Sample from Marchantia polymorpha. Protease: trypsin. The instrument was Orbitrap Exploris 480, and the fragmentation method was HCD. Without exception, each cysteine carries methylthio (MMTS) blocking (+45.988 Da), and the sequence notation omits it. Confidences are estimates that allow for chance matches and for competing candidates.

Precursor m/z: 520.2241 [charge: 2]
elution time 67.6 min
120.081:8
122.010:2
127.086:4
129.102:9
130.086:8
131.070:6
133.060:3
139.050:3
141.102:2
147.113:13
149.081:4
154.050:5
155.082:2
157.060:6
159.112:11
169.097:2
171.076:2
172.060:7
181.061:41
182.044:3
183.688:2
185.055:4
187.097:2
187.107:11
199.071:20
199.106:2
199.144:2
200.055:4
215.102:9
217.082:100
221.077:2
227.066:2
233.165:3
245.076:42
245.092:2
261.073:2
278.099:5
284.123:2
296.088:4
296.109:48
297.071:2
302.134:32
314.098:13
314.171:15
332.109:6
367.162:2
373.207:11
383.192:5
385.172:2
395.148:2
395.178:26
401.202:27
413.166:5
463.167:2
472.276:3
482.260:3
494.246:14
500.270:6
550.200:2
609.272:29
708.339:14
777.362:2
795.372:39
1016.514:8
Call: DESVDVVCK (0.99)
Modified residues: only the fixed ones; Elemental formula: C41H70N10O17S2; Precursor error: -2.4 ppm; Intensity explained: 72%; Cleavages seen: 7 of 8; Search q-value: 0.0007; Observed mass: 1038.434 Da; Stretches of unproven order: D1-E2
Assigned peaks: 129.102 (y1-H2O+); 130.086 (y1-NH3+); 147.113 (y1+); 159.112 (internal SV-CO); 169.097 (internal SV-H2O); 187.107 (internal SV); 199.144 (internal VV); 215.102 (internal VD); 217.082 (a2+); 227.066 (b2-H2O+); 245.076 (b2+); 278.099 (y2-H2O+); 284.123 (internal SVD-H2O); 296.109 (y2+); 302.134 (internal SVD); 314.098 (b3-H2O+); 314.171 (internal VDV); 332.109 (b3+); 395.178 (y3+); 401.202 (internal SVDV); 413.166 (b4-H2O+); 463.167 (internal DVVC); 494.246 (y4+); 609.272 (y5+); 708.339 (y6+); 777.362 (y7-H2O+); 795.372 (y7+)